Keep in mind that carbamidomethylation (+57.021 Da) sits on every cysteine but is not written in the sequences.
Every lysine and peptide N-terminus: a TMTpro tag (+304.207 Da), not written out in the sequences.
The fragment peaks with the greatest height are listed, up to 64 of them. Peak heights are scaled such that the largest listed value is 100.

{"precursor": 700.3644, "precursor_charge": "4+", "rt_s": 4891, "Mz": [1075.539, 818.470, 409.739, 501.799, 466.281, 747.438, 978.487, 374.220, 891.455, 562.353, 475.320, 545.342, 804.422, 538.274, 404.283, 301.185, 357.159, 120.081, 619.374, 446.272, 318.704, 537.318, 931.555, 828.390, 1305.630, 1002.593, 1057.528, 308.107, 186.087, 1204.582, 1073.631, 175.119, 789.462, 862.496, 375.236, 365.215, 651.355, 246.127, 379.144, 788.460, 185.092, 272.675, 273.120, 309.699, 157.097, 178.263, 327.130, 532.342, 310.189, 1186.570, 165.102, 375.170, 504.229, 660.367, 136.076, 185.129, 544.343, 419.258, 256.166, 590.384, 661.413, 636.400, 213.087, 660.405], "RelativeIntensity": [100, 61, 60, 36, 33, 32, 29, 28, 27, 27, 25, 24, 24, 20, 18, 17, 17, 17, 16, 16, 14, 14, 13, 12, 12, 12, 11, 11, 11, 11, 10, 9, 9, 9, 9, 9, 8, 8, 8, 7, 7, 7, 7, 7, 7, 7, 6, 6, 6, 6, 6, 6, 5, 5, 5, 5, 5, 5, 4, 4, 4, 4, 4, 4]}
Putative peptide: VASGQALAAFCLTEPSSGSDVASIR
Conf.: 0.99
Mods: only the fixed ones; Calculated monoisotopic mass: 2797.4241 Da; Share of listed intensity explained: 64%; Source protein: Very long-chain specific acyl-CoA dehydrogenase, mitochondrial (Acadvl, P50544); Position in protein: 206-230; Order not shown by the fragments: F10-L12, G18-S19, S23-I24
Labelled peaks:
ion	m/z
y1+	175.119
y3+	375.236
y4+	446.272
y5+	545.342
y6+	660.367
y8+	804.422
y9+	891.455
y10+	978.487
y11+	1075.539
y11++	538.274
y12+	1204.582
y13+	1305.630
b1+	404.283
b2+	475.320
b3+	562.353
b4+	619.374
b5+	747.438
b6+	818.470
b7+	931.555
b8+	1002.593
b9+	1073.631
y11-H2O+	1057.528
y12-H2O+	1186.570
b3-H2O+	544.343
int PS-CO	157.097
int PS	185.092
int AL	185.129
int GQ	186.087
int ALA	256.166
int SGQ	273.120
int FC	308.107
int CLT-H2O	357.159
int CLT	375.170
int AFC	379.144
imm. F	120.081

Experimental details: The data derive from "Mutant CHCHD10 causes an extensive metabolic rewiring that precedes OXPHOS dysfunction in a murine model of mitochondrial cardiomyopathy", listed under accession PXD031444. Species: Mus musculus. The sample: material: heart. The digesting enzyme was trypsin. Measured on Orbitrap Fusion Lumos (HCD).